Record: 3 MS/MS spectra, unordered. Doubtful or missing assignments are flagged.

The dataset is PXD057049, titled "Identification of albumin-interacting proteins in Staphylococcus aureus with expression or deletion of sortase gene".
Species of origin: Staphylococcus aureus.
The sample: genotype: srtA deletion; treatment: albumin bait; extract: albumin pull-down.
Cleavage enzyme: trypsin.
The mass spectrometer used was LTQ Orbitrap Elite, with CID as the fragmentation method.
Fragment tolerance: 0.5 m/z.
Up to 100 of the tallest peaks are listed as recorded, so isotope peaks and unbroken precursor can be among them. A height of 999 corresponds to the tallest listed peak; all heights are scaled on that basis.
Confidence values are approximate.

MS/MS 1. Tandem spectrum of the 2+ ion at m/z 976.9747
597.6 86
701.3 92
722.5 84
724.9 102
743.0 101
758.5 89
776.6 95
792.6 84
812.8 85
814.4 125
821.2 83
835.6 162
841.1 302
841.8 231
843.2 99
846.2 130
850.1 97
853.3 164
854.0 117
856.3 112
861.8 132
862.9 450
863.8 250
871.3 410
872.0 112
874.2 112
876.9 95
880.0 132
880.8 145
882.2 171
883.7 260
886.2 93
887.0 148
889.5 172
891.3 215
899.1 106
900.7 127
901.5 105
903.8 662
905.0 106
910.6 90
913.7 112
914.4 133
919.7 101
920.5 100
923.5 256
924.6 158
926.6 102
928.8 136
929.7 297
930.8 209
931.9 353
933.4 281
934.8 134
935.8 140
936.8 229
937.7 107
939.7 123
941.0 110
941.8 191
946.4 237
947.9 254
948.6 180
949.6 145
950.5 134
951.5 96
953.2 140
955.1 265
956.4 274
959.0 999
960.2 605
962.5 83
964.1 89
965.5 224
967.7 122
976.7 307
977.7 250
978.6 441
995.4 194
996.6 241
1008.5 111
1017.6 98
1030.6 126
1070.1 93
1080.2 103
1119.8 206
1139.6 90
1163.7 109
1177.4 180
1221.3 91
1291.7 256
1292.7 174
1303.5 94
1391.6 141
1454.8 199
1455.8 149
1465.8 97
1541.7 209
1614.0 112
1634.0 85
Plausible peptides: {"VIQASYNFTDYYIEAR": "probable, 90%"}
Peak labels: 814.4 = y_6 | 929.7 = y_7 | 1030.6 = y_8 | 1177.4 = y_9 | 1291.7 = y_10 | 1454.8 = y_11 | 1541.7 = y_12 | 871.3 = y_14++ | 776.6 = b_7 | 923.5 = b_8 | 1139.6 = b_10 | 1465.8 = b_12 | 758.5 = b_7-H2O | 924.6 = b_8 13C | 930.8 = y_7 13C | 1292.7 = y_10 13C | 1455.8 = y_11 13C

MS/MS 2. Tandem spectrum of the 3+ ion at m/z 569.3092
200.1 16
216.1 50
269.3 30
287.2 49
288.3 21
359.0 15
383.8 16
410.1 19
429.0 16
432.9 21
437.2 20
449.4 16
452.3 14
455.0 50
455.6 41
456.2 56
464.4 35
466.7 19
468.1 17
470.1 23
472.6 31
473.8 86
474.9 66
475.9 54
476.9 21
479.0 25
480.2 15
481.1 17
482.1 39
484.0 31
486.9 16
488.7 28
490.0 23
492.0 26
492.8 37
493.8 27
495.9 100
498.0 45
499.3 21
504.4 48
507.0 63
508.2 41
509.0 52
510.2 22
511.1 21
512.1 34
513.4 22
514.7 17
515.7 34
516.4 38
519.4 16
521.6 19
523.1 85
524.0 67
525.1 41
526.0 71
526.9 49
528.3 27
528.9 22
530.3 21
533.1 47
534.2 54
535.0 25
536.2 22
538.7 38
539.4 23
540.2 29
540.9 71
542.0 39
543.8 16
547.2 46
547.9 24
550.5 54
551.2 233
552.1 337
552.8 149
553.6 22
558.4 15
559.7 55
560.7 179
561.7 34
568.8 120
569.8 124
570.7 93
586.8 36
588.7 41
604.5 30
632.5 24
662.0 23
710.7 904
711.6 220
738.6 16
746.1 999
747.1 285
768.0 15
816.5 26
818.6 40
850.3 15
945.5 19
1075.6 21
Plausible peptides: {"SKAPTFEEALKESLR": "confident, 99%"}
Peak labels: 504.4 = y_4 | 816.5 = y_7 | 710.7 = y_12++ | 746.1 = y_13++ | 216.1 = b_2 | 287.2 = b_3

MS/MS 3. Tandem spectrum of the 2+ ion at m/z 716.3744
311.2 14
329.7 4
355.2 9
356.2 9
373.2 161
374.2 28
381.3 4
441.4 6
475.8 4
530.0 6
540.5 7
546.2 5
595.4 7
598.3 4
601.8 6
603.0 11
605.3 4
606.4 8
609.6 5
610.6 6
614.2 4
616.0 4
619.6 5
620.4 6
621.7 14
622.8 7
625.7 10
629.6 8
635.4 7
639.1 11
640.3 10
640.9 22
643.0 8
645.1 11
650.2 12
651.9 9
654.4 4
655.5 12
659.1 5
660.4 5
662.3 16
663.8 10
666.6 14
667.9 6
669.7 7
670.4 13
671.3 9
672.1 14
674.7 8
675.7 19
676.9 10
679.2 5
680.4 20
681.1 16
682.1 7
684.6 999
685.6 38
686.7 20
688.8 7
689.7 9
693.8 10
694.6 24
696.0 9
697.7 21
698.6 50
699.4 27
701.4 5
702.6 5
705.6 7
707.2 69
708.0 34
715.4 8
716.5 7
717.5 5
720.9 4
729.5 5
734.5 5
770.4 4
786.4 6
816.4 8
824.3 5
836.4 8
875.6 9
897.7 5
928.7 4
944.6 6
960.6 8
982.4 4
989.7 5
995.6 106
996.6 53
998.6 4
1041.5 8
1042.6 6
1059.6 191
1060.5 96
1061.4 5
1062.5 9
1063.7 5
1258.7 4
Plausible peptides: {"VGGRVM(ox)SLQDPTR": "possible, 60%"}
Peak labels: 373.2 = y_3 | 1059.6 = b_10 | 707.2 = parent-H2O++ | 374.2 = y_3 13C | 1060.5 = b_10 13C